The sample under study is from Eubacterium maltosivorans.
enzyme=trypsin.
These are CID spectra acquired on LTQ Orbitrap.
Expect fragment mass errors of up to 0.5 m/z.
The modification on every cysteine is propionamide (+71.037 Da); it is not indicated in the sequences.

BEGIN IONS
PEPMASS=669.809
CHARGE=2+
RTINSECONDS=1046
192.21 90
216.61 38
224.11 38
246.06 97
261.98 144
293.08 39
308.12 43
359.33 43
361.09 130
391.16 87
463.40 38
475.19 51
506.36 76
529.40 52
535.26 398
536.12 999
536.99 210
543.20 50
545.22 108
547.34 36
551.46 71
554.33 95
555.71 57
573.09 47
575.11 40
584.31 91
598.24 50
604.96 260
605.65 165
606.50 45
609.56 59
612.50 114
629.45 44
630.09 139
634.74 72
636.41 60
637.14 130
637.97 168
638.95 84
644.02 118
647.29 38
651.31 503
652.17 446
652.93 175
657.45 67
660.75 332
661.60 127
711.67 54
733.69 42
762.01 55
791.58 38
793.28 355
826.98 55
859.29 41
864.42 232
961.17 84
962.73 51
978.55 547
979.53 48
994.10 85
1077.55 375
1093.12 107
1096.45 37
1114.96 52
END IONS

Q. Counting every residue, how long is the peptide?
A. The peptide is 12 residues long.

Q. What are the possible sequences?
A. NM(+15.99)VNATM(+15.99)EGLAR (0.99)

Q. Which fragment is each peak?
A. 246.06 y2, 261.98 b2, 361.09 b3, 475.19 b4, 545.22 y5, 630.09 b6-NH3, 647.29 b6, 660.75 precursor-H2O²⁺, 793.28 y7, 864.42 y8, 978.55 y9, 979.53 y9 isotope, 1077.55 y10

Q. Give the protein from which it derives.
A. Small ribosomal subunit protein uS5 (rpsE, A0A4P9CAI4), residues 137 to 148.

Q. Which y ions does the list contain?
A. y2, y5, y7, y8, y9 and y10.

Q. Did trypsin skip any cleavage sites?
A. Zero.

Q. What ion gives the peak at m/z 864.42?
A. m/z 864.42 corresponds to y8, i.e. the last 8 residues (ATMEGLAR), charge 1+.